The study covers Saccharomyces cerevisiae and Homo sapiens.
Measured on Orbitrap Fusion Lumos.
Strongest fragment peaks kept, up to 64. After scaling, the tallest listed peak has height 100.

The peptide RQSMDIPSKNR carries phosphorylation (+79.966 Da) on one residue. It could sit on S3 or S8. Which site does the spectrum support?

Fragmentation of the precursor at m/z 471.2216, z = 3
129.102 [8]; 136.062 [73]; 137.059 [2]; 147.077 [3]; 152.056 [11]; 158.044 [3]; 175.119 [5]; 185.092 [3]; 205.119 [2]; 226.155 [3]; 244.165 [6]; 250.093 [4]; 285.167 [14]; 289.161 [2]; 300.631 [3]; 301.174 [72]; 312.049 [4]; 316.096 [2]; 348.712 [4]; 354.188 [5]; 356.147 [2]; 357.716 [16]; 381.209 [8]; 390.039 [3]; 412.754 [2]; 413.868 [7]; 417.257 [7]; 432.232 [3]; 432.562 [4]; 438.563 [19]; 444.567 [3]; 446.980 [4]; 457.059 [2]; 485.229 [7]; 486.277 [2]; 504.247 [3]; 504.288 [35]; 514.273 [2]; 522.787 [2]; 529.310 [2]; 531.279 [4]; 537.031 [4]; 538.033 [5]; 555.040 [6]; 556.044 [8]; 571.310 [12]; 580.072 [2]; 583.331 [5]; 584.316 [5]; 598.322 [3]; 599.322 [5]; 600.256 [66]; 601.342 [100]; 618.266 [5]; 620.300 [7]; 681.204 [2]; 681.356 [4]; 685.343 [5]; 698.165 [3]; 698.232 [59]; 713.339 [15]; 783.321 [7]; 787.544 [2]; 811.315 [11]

The modification sits at S3, so the peptide is RQS[+79.9663]MDIPSKNR. A modification at S3 accounts for y5^2 at 301.174, y5 at 601.342 and b5 at 698.232, whereas one at S8 does not.

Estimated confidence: 99%
Fragment matches: 175.119 y1 | 185.092 int. PS | 285.167 b2 | 289.161 y2 | 300.631 b5-H3PO4^2 | 301.174 y5^2 | 348.712 y6-H2O^2 | 354.188 b3-H3PO4 | 357.716 y6^2 | 417.257 y3 | 438.563 precursor-H3PO4^3 | 485.229 b4-H3PO4 | 486.277 y4-H2O | 504.288 y4 | 583.331 y5-H2O | 584.316 y5-NH3 | 600.256 b5-H3PO4 | 601.342 y5 | 681.204 b5-NH3 | 698.232 b5 | 713.339 b6-H3PO4 | 783.321 a6 | 811.315 b6